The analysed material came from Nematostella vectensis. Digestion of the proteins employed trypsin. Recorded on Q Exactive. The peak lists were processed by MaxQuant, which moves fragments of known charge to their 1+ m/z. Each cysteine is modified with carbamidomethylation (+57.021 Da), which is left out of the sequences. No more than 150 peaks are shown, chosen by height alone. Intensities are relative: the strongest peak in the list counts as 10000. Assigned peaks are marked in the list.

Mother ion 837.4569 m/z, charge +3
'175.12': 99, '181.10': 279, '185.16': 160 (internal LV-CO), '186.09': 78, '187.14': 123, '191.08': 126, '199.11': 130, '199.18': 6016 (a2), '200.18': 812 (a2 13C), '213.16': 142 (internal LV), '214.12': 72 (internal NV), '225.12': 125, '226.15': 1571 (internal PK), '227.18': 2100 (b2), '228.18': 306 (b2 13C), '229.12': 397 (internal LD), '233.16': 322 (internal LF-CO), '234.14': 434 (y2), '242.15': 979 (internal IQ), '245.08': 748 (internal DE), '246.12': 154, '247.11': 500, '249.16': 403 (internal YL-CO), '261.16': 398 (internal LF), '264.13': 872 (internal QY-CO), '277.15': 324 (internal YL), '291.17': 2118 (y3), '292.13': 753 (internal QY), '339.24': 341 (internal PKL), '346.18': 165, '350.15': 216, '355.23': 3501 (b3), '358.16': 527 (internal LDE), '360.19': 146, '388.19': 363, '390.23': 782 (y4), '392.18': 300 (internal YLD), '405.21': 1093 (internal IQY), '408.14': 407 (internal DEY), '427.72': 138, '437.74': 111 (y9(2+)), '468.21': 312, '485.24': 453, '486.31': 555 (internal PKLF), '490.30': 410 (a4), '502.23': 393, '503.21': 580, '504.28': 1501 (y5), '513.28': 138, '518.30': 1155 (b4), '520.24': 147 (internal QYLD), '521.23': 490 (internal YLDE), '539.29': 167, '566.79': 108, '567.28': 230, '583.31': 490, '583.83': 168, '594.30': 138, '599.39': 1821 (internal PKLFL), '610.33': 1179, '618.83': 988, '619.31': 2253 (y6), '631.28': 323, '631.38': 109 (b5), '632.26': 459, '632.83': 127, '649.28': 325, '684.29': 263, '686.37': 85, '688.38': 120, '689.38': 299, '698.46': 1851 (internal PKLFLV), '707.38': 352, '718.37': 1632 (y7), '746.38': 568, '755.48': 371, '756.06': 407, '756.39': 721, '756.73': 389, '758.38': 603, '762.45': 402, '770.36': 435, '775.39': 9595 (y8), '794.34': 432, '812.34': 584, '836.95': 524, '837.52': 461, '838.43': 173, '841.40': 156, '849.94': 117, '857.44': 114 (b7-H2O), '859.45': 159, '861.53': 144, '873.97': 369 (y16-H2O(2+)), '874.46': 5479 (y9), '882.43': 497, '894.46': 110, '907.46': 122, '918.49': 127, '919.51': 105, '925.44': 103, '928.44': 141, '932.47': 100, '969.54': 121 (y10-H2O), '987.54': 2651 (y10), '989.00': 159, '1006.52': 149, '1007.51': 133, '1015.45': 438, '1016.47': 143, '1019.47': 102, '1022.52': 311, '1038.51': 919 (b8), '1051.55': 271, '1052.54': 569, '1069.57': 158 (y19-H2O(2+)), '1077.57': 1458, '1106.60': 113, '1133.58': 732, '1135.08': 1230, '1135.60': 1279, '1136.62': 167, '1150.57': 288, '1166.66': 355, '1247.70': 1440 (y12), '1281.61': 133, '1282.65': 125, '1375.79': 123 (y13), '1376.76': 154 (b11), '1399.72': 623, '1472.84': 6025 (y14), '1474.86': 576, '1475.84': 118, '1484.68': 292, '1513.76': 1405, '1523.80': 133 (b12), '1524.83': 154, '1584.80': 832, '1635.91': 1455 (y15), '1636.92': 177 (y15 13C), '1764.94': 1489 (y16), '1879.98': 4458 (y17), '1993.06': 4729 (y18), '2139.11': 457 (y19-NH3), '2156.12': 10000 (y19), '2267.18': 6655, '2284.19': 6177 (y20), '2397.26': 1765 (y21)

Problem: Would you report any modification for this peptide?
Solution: No, none to report.

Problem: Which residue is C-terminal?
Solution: Lysine (K).

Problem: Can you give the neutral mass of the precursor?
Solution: 2509.349 Da = 3 × (m/z − 1.00728).

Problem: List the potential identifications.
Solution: IIQYLDEYPKLFLVGVDNVGSK
Posterior probability: 99%
Close rivals: none

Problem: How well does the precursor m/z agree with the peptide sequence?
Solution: theoretical_mz=837.4562; error=+0.8 ppm.

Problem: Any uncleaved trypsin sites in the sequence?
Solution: The number of missed sites is 1: after K10.

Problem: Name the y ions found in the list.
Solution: y2, y3, y4, y5, y6, y7, y8, y9, y10, y12, y13, y14, y15, y16, y17, y18, y19, y20 and y21.